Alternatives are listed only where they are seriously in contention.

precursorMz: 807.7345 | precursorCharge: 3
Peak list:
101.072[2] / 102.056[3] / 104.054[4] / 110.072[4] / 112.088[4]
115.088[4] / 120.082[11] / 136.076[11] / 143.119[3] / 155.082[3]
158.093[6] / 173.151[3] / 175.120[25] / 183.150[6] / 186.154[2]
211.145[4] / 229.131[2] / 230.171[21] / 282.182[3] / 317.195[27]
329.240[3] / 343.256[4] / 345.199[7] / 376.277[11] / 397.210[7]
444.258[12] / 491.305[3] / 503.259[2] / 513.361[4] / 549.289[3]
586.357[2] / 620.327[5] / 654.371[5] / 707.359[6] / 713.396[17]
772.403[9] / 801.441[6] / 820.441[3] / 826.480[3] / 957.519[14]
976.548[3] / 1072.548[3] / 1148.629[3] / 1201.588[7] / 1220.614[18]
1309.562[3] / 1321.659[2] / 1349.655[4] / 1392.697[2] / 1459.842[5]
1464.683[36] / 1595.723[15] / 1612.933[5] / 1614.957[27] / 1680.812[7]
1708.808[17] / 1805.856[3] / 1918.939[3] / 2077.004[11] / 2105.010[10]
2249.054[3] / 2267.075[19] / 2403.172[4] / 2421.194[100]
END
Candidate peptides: {"[TMT6plex]-DGFASLREDEDMLPLADAAR": "firm"}
Mods: a TMT 6/10/11-plex tag on the N-terminus
Elemental formula: C100[13C]4H166N27[15N]O36S
Bonds covered: 15 of 19
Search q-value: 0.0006
Source protein: DNA topoisomerase (topB, Q0K5G1)
Species: Cupriavidus necator
Precursor neutral mass: 2420.182 Da
Residues the ladder does not order: G2-F3, E8-D9, A16-D17
Identified fragments:
  102.056 E immonium
  104.054 M immonium
  112.088 R-17 immonium
  120.082 F immonium
  158.093 y(1)-17
  175.120 y(1)
  183.150 int(LP-28)
  211.145 int(LP)
  229.131 y(2)-17
  230.171 whole tag
  282.182 int(PLA)
  317.195 y(3)
  345.199 b(1)
  397.210 int(PLAD)
  503.259 y(5)
  549.289 b(3)
  620.327 b(4)
  707.359 b(5)
  713.396 y(7)
  820.441 b(6)
  826.480 y(8)
  957.519 y(9)
  976.548 b(7)
  1072.548 y(10)
  1201.588 y(11)
  1220.614 b(9)
  1321.659 a(10)
  1349.655 b(10)
  1464.683 b(11)
  1595.723 b(12)
  1680.812 a(13)
  1708.808 b(13)
  1805.856 b(14)
  1918.939 b(15)
  2077.004 y(19)
  2105.010 b(17)
  2421.194 parent

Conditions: This one is from Cupriavidus necator H16. Conditions of this sample: strain: H16; material: cells. The digestion used trypsin. Spectrometer: Q Exactive. Processing: isotope clusters collapsed and converted to charge 1; other peaks left as measured.